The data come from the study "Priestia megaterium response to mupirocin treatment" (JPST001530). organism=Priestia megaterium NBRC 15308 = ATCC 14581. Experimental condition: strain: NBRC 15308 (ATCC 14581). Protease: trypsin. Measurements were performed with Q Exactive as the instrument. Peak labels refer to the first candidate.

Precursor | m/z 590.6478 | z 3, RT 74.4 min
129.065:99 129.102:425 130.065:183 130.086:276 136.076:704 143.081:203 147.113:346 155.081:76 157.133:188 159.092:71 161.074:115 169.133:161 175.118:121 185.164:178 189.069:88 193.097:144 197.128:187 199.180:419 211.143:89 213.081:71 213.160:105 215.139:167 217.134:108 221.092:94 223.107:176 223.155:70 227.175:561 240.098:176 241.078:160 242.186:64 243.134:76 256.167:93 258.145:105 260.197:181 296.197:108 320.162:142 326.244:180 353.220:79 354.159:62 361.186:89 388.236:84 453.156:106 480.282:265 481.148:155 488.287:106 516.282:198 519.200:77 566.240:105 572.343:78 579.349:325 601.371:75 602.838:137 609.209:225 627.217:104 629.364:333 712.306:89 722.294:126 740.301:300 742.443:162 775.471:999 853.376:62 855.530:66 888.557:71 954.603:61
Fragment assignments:
- y(1)-H2O, 129.102
- y(1)-NH3, 130.086
- imm Y, 136.076
- b(2), 143.081
- y(1), 147.113
- y(2)-H2O, 242.186
- b(3), 256.167
- y(2), 260.197
- int(PVV), 296.197
- int(VGY), 320.162
- int(PVVG), 353.220
- int(CHI), 354.159
- y(7)(2+), 388.236
- y(4), 480.282
- int(PVVGY), 516.282
- y(5), 579.349
- y(7), 775.471
- y(8), 888.557
Assignment: AAIEQECHIPVVGYLK 99%
Modified residues: none
Chemical formula: C80H128N20O23S
Precursor error: +1.9 ppm
Bonds covered: 8 of 15
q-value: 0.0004
Protein: Cobyrinate a,c-diamide synthase (cbiA, O87698)
Position in protein: 165-180
Organism: Priestia megaterium
Observed mass: 1768.922 Da
Probably co-isolated: LIVIIGPTAVGK/2 at m/z 590.89, with b(2) 227.175, b(3) 326.244, y(6) 572.343, y(7) 629.364, y(8) 742.443, y(9) 855.530, y(10) 954.603